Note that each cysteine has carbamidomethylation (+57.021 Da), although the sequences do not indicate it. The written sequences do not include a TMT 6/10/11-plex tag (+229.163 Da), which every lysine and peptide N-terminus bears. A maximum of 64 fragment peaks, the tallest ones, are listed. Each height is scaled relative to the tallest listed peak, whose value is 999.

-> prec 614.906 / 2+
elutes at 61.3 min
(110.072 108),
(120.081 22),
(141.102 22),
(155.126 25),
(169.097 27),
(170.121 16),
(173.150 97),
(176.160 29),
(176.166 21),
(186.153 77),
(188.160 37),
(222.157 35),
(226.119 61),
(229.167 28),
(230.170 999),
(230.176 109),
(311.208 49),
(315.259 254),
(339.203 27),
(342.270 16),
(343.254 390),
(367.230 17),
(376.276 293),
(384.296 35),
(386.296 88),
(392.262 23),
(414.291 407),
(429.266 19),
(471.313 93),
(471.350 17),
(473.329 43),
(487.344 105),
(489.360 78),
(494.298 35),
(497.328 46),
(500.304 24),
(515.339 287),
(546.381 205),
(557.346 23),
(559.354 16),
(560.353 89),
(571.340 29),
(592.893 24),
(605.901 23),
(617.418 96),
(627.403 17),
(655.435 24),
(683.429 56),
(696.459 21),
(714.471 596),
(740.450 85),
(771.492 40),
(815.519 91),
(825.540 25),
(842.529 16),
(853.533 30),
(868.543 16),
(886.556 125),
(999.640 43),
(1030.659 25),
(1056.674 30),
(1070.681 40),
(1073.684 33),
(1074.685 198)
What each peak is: y1 = 376.276, y2 = 489.360, y3 = 546.381, y4 = 617.418, y5 = 714.471, y6 = 815.519, y7 = 886.556, b1 = 343.254, b2 = 414.291, b3 = 515.339, b5 = 683.429, b6 = 740.450, b7 = 853.533, y2-18 = 471.350, y7-18 = 868.543, b3-18 = 497.328, a1 = 315.259, a2 = 386.296, a3 = 487.344, a5 = 655.435, a7 = 825.540, parent-18^2 = 605.901, internal-PA-28 = 141.102, internal-PA = 169.097, internal-PAG = 226.119, internal-PAGL = 339.203, whole tag = 230.170
Best hit: LATPAGLK (high, 99%)
PTMs: only the fixed ones; Molecular formula: C51[13C]8H103N11[15N]2O14; Calculated mass: 1227.7957 Da; From protein: DNA polymerase delta subunit 3 (POLD3, Q15054); Precursor neutral mass: 1227.797 Da; Order not shown by the fragments: none

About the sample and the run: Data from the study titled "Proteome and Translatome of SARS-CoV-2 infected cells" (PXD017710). The biological material was derived from Homo sapiens. Recorded for this sample: run type: fraction series; material: cells; fraction: 7. Digestion was done with trypsin. Precursors were fragmented using HCD; instrument: Q Exactive HF.